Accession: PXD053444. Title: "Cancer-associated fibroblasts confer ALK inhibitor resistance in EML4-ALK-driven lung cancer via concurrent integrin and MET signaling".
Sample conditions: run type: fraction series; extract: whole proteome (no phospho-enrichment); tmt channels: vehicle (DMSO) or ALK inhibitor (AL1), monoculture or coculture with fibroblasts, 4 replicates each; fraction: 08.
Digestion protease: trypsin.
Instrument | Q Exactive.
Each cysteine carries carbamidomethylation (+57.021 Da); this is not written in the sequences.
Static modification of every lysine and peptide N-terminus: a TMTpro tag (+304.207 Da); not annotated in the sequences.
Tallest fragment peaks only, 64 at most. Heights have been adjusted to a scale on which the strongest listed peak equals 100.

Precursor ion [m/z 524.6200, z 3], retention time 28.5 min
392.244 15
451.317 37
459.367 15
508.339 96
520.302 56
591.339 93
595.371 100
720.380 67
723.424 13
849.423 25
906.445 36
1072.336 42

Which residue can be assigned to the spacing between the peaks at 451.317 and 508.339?
The observed gap, 57.022, agrees with the residue mass of glycine (G), 57.021.

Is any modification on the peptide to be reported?
Nope.

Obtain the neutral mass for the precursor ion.
The value is 1570.838 Da, the product of (m/z − 1.00728) and 3.

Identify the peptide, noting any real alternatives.
SQAEEGASGK (near certain)

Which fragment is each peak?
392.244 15 b1
451.317 37 y1
459.367 15 unknown
508.339 96 y2
520.302 56 b2
591.339 93 b3
595.371 100 y3
720.380 67 b4
723.424 13 y5
849.423 25 b5
906.445 36 b6
1072.336 42 unknown